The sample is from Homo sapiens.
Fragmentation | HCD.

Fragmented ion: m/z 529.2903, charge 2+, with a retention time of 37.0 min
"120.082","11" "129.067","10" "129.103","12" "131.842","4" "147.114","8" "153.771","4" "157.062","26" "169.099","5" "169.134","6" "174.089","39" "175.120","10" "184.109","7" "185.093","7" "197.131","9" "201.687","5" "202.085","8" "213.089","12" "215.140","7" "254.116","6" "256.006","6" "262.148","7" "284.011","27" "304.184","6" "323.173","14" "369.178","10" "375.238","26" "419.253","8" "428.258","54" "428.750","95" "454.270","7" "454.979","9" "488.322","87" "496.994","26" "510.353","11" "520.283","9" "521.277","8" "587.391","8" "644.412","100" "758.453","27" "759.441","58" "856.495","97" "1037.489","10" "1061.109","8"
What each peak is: 175.120 = y1+ +R, 375.238 = y3+ +LS, 488.322 = y4+ +L, 587.391 = y5+ +V, 644.412 = y6+ +G, 759.441 = y7+ +N[Deamidated], 856.495 = y8+ +P, 428.750 = y8++, 202.085 = b2+ +NS, 174.089 = a2+, 520.283 = precursor-H2O++, 185.093 = internal SP, 213.089 = internal PN[Deamidated], 369.178 = internal PN[Deamidated]GV
Best hit: NSPN[Deamidated]GVLLSR
How sure: 0.99
Intensity explained: 62%; Bonds covered: 7 of 9; Protein match: Semaphorin-6D (SEMA6D, Q8NFY4); Species: Homo sapiens